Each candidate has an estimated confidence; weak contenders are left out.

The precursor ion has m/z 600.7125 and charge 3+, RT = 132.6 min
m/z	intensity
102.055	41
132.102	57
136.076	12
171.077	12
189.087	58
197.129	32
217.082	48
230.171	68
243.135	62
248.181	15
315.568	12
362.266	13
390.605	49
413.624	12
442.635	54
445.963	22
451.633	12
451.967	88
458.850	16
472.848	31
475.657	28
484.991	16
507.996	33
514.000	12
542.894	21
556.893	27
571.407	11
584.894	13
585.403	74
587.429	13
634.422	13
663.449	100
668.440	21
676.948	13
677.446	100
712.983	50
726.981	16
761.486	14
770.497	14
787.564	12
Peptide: [TMT6plex]-K[TMT6plex]K[TMT6plex]PAGPSVSEL
Est. probability: 0.99
Formula: C73[13C]12H145N16[15N]3O22
Theoretical neutral mass: 1799.1125 Da
Backbone bonds with an ion: 8 of 10
Organism: Mus musculus
Termini: one end was not made by the enzyme
Order not shown by the fragments: P3-A4, P6-S7
Labelled peaks: 102.06 is imm. E, 132.10 is y1, 230.17 is whole tag, 243.14 is y2-H2O, 472.85 is b2^2, 556.89 is b4^2, 585.40 is b5^2, 587.43 is b1, 668.44 is b7-H2O^2, 677.45 is b7^2, 726.98 is b8^2, 761.49 is b9-H2O^2, 770.50 is b9^2

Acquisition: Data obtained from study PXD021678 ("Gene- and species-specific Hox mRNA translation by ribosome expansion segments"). Species sampled: Mus musculus. The sample: strain: C3H/10T1/2; material: cell lysate; extract: 4xS1m aptamer RNA pulldown, RNase A eluate. Proteins were proteolysed with trypsin. Spectra from LTQ Orbitrap Elite, fragmentation method HCD.